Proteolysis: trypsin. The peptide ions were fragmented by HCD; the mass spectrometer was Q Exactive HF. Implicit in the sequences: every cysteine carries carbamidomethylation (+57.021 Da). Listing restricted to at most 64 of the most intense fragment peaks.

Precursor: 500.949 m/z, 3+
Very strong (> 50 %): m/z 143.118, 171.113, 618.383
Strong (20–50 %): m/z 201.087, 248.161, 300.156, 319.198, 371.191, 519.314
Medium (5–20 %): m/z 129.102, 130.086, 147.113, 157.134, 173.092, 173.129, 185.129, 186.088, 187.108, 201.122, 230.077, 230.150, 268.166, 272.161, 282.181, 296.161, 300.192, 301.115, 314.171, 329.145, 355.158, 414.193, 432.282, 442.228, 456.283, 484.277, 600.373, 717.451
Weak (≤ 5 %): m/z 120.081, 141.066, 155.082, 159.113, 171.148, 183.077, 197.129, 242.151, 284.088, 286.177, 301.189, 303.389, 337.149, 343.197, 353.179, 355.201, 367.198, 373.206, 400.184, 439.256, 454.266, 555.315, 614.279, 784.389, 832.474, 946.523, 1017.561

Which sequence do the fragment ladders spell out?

From precursor m/z 500.949 and charge 3+, the neutral mass comes to 1499.825 Da.

y series | from C-terminus | start H2O + H+ (19.018):
y1 147.113: +128.095 = K
y2 248.161: +101.048 = T
y3 319.198: +71.037 = A
y4 432.282: +113.084 = L/I
y5 519.314: +87.032 = S
y6 618.383: +99.069 = V
y7 717.451: +99.068 = V
y8 832.474: +115.023 = D
y9 946.523: +114.049 = N
y10 1017.561: +71.038 = A
Interval from the last y ion to the full peptide (MH+): 483.27 = an unassigned stretch

The b-ion series, read from the N-terminus, with a start of 1.007 (one proton):
b2 171.113: +170.106 = tentatively A + V, or G + L/I, order unknown
b3 300.156: +129.043 = E
b4 371.191: +71.035 = A
b5 484.277: +113.086 = L/I
b6 555.315: +71.038 = A
b8 784.389: +229.074 = tentatively D + N, order unknown

From these steps alone: {170.106}EALANDVVSLATK. L is written for L/I.

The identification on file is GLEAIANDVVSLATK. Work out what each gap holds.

Gap 170.106 -> GL (170.106)
Calculated mass 1499.820 Da; observed 1499.825 Da.

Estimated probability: 99%
Interpreted peaks:
129.102,y1-H2O
130.086,y1-NH3
143.118,a2
147.113,y1
155.082,int. AT-H2O
157.134,int. AI-CO
159.113,int. VS-CO
171.113,b2
173.092,int. AT
173.129,int. SL-CO
183.077,int. EA-H2O
185.129,int. AI
186.088,int. AN
187.108,int. VS
201.087,int. EA
201.122,int. SL
230.077,int. ND
230.150,y2-H2O
248.161,y2
268.166,int. VVS-H2O
272.161,a3
282.181,int. VSL-H2O
286.177,int. VVS
296.161,int. LEA-H2O
300.156,b3
300.192,int. VSL
301.115,int. AND
301.189,y3-H2O
314.171,int. LEA
319.198,y3
329.145,int. NDV
343.197,a4
353.179,b4-H2O
371.191,b4
373.206,int. SLAT
400.184,int. ANDV
432.282,y4
456.283,a5
484.277,b5
519.314,y5
555.315,b6
600.373,y6-H2O
618.383,y6
717.451,y7
784.389,b8
832.474,y8
946.523,y9
1017.561,y10